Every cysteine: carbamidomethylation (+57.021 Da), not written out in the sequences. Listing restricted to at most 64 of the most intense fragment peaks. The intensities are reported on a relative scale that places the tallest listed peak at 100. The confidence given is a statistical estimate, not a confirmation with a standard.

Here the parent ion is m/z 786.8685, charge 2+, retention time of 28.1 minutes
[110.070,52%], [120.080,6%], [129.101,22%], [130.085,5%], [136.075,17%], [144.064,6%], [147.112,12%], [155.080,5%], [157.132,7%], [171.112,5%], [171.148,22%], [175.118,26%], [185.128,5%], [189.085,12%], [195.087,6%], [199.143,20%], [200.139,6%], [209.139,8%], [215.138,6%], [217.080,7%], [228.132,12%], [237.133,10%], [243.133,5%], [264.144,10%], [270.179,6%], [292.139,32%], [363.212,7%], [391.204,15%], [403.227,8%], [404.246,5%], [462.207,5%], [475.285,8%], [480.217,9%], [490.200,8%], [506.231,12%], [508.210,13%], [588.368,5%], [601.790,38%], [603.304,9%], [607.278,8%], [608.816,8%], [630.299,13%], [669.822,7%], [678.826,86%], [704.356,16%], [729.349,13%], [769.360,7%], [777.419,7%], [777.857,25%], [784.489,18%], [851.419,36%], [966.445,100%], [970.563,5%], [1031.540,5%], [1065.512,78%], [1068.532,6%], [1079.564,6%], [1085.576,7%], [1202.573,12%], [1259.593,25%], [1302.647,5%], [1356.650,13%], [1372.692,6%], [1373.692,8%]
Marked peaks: 175.118 [y1 +R]; 403.227 [y3 +VE]; 603.304 [y5 +AE]; 704.356 [y6 +T]; 851.419 [y7 +F]; 966.445 [y8 +D]; 1065.512 [y9 +V]; 1202.573 [y10 +H]; 601.790 [y10^2]; 1259.593 [y11 +G]; 630.299 [y11^2]; 1356.650 [y12 +P]; 678.826 [y12^2]; 729.349 [y13^2 +T]; 217.080 [b2 +DT]; 508.210 [b5 +PGH]; 607.278 [b6 +V]; 669.822 [y12-H2O^2]; 490.200 [b5-H2O]; 189.085 [a2]; 480.217 [a5]; 777.857 [parent-H2O^2]; 155.080 [int PG]; 195.087 [int GH]; 209.139 [int HV-CO]; 237.133 [int HV]; 292.139 [int PGH]; 391.204 [int PGHV]; 506.231 [int PGHVD]; 110.070 [immonium H]; 120.080 [immonium F]
Putative IDs:
1. DTPGHVDFTAEVER: almost certain
Molecular formula: C67H101N19O25
Calculated mass: 1571.7216 Da
Matched intensity: 71%
Backbone bonds with an ion: 11 of 13
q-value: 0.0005
Observed mass: 1571.722 Da
Cleavage: one end was not made by the enzyme
Residues whose order the peaks leave open: A10-E11, V12-E13

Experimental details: Enzyme: trypsin. Precursors were fragmented using HCD; instrument: Orbitrap Exploris 480.